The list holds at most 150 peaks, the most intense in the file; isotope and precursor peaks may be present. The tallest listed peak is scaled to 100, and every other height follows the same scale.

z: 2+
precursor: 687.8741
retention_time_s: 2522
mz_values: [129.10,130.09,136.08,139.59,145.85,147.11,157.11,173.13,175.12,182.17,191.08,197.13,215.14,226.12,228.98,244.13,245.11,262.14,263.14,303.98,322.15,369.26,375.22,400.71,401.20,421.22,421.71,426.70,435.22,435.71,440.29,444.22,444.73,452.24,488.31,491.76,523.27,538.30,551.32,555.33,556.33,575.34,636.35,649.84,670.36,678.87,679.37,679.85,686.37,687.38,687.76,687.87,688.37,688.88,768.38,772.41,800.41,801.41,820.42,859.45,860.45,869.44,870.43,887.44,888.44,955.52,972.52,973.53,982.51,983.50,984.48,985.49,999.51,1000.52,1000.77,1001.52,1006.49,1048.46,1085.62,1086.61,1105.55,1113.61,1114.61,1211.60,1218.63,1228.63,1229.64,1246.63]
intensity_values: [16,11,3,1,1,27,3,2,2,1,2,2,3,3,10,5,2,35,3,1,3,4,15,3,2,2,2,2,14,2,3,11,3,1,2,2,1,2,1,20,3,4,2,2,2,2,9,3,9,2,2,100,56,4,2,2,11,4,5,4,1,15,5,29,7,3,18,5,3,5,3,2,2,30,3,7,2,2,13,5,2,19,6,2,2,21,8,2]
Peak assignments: y1 +K at 147.11, y2 +D at 262.14, y3 +L at 375.22, y4 +L at 488.31, y5 +S at 575.34, y7 +MN at 820.42, y9 +AD at 1006.49, y10 +V at 1105.55, y11 +I at 1218.63, b3 +RIV at 369.26, b4 +A at 440.29, b5 +D at 555.33, b7 +MN at 800.41, b7(2+) at 400.71, b8 +S at 887.44, b8(2+) at 444.22, b9 +L at 1000.52, b10 +L at 1113.61, b11 +D at 1228.63, y1-H2O at 129.10, y1-NH3 at 130.09, y2-H2O at 244.13, y2-NH3 at 245.11, b5-NH3 at 538.30, b8-H2O at 869.44, b8-H2O(2+) at 435.22, b8-NH3(2+) at 435.71, b9-H2O at 982.51, b9-NH3 at 983.50, b9-H2O(2+) at 491.76, b11-NH3 at 1211.60, a7 at 772.41, a8 at 859.45, a9 at 972.52, a10 at 1085.62, precursor-H2O(2+) at 678.87, precursor-NH3(2+) at 679.37, precursor(2+) at 687.87, y2 isotope at 263.14, b8(2+) isotope at 444.73, b5 isotope at 556.33, precursor(2+) isotope at 688.37, precursor(2+) 2nd isotope at 688.88, b7 isotope at 801.41, a8 isotope at 860.45, b8-H2O isotope at 870.43, b8 isotope at 888.44, a9 isotope at 973.53, b9 isotope at 1001.52, a10 isotope at 1086.61, b10 isotope at 1114.61, b11 isotope at 1229.64
Possible peptides: {"RIVADMNSLLDK": "firm, 99%"}
Molecular formula: C58H103N17O19S | Calculated monoisotopic mass: 1373.7337 Da | Explained intensity: 87% | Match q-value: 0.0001 | Neutral mass: 1373.734 Da

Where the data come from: Conditions of this sample: organism: Metallosphaera javensis; material: whole cells; treatment: none (host monoculture). The digesting enzyme was trypsin. Run on Orbitrap Exploris 480, fragmented with HCD.